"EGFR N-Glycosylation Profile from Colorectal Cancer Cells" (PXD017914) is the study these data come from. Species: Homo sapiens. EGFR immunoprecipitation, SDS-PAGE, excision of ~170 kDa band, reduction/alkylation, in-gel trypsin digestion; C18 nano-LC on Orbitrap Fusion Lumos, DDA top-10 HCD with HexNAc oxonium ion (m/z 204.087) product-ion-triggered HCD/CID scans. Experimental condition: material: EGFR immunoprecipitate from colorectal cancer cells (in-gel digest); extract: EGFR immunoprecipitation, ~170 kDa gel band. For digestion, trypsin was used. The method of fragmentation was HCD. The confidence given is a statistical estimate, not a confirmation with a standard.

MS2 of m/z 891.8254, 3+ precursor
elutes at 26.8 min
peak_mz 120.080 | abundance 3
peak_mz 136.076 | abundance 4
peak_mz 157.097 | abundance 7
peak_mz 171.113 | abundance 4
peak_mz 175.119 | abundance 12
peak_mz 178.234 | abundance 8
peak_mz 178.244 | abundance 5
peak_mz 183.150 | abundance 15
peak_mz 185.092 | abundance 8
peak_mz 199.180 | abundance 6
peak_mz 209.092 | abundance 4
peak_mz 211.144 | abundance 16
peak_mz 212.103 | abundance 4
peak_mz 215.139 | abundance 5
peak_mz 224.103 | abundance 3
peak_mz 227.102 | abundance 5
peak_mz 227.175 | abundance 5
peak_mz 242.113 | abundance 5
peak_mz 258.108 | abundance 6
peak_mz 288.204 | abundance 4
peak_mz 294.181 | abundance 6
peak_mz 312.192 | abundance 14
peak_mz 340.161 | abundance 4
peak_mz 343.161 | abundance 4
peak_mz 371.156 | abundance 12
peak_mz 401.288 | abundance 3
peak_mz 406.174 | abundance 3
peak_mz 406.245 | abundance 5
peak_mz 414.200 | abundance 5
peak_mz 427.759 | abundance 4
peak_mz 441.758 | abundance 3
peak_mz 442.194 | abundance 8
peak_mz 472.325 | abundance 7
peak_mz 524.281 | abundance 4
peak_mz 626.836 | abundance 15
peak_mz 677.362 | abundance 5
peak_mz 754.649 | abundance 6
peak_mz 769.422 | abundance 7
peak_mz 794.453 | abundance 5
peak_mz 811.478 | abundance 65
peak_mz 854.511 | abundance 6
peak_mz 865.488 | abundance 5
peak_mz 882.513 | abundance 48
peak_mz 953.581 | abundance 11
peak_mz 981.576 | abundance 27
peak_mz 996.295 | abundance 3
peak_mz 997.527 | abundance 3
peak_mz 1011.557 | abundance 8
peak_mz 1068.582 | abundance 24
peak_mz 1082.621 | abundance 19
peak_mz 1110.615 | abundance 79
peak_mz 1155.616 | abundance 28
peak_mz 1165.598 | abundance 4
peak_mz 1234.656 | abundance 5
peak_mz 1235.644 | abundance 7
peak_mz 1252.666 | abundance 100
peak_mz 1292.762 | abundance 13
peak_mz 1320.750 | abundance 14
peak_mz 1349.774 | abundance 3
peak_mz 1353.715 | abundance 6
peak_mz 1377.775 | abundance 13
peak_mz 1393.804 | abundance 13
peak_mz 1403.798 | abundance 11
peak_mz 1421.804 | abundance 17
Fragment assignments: 175.119 (y_1); 288.204 (y_2); 401.288 (y_3); 472.325 (y_4); 811.478 (y_7); 406.245 (y_7++); 1011.557 (y_9); 1068.582 (y_10); 1155.616 (y_11); 1252.666 (y_12); 626.836 (y_12++); 1353.715 (y_13); 677.362 (y_13++); 227.175 (b_2); 769.422 (b_6); 882.513 (b_7); 441.758 (b_7++); 981.576 (b_8); 1110.615 (b_9); 1320.750 (b_11); 1421.804 (b_12); 794.453 (y_7-NH3); 1234.656 (y_12-H2O); 1235.644 (y_12-NH3); 865.488 (b_7-NH3); 1403.798 (b_12-H2O); 199.180 (a_2); 854.511 (a_7); 953.581 (a_8); 1082.621 (a_9); 1292.762 (a_11); 1393.804 (a_12); 157.097 (internal PS-CO); 183.150 (internal PL-CO); 185.092 (internal PS); 209.092 (internal EP-H2O); 211.144 (internal PL); 212.103 (internal PN); 215.139 (internal LT); 224.103 (internal PSG-H2O); 227.102 (internal EP); 242.113 (internal PSG); 258.108 (internal QE); 294.181 (internal PLT-H2O); 312.192 (internal PLT); 340.161 (internal PNQ); 343.161 (internal TPSG); 371.156 (internal PSGE); 442.194 (internal PSGEA); 524.281 (internal PNQAL)
Proposed sequence: LLQERELVEPLTPSGEAPNQALLR
ID confidence: secure, 99%
Other contenders: none
Mods: none
Chemical formula: C117H197N33O38
Monoisotopic mass: 2672.4497 Da
Bond coverage: 15 of 23
Protein's organism: Homo sapiens
Order taken from the database: Q3-E6, P10-L11, E16-A17, P18-Q20